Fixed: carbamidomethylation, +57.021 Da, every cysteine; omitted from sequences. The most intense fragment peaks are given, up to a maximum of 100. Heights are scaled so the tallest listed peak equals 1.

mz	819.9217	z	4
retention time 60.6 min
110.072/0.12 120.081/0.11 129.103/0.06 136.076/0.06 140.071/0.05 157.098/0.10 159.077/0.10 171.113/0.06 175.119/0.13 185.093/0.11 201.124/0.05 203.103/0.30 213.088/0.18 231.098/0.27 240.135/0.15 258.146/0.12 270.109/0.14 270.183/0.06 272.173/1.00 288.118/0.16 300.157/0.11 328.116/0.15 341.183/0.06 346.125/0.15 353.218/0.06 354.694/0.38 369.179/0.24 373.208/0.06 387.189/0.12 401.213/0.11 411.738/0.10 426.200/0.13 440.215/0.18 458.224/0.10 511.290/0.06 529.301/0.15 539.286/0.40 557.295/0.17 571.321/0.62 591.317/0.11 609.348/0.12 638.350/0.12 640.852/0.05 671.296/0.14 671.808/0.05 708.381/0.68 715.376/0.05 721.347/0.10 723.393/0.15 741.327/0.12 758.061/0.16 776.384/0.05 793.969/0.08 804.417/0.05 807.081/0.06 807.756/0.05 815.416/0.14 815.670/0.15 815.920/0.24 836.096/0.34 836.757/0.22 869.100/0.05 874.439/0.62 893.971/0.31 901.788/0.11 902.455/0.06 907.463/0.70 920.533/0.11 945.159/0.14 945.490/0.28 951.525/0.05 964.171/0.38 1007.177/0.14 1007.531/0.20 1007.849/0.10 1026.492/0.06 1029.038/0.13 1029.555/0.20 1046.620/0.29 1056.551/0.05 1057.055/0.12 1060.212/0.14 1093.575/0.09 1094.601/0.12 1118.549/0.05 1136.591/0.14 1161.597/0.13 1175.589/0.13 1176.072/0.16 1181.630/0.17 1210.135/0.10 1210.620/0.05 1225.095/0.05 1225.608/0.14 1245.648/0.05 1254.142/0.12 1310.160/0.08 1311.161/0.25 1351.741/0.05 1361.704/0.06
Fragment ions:
272.173	y2
907.463	y25^3
708.381	y6
571.321	y5
874.439	y24^3
539.286	b6-H2O
354.694	y6^2
964.171	y27^3
836.096	y23^3
203.103	int. TE-CO
945.490	y26^3 iso1
231.098	int. TE
1311.161	y24^2
815.920	parent-NH3^4 iso1
369.179	b4-H2O
213.088	int. TE-H2O
1181.630	y11
557.295	b6
288.118	int. GTE
758.061	y21^3
240.135	b3-H2O
529.301	a6
815.670	parent-NH3^4
1136.591	y21^2
945.159	y26^3
815.416	parent-H2O^4
1007.177	y28^3
270.109	int. GTE-H2O
1029.038	y19^2
175.119	y1
426.200	b5-H2O
387.189	b4
1094.601	y10
638.350	b7-H2O
110.072	immonium H
258.146	b3
591.317	y11^2
401.213	y3
920.533	y8
300.157	int. EGL
120.081	immonium F
1210.135	y22^2
159.077	int. GT
157.098	b2
129.103	a2
136.076	immonium Y
807.081	y22^3
171.113	int. GL
270.183	int. GLV
1351.741	y13
640.852	y12^2
Peptide call: VGTEGLVDSFSQGLERSYAVSSSVLHGIEPR (0.99)
Explained intensity: 68%; Cleavages seen: 20 of 30; Order not fixed by the main ion series: V1-G2, S11-Q12, G13-Y18, V24-L25, G27-I28

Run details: The sample analysed here came from Homo sapiens. Digest: trypsin. Fragmentation was done with HCD.